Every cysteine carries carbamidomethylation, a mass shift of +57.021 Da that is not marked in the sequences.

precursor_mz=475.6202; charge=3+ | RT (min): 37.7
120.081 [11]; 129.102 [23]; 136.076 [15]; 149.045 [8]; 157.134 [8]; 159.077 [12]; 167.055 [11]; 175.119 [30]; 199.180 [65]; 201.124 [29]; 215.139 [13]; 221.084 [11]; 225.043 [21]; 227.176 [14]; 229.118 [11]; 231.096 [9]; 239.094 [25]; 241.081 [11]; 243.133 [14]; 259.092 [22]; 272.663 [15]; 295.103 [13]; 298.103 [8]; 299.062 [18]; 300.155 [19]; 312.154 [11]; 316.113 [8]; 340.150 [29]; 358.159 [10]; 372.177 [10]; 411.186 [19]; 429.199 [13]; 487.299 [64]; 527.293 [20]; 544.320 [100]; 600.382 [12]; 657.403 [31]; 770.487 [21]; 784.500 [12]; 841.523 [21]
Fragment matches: no assignments
First choice: unassigned
Precursor neutral mass: 1423.839 Da

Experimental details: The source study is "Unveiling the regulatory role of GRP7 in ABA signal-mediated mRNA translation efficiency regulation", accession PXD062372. Species sampled: Arabidopsis thaliana. The study examines how abscisic acid signalling regulates mRNA translation efficiency in Arabidopsis through the RNA-binding proteins GRP7 and GRP8. In this proteomics part, FLAG-tagged ribosomal protein eL18 was immunoprecipitated from transgenic seedlings to identify ribosome-associated proteins, with wild-type Col-0 seedlings as the negative control. Peptides were produced with trypsin as the protease. The method of fragmentation was HCD.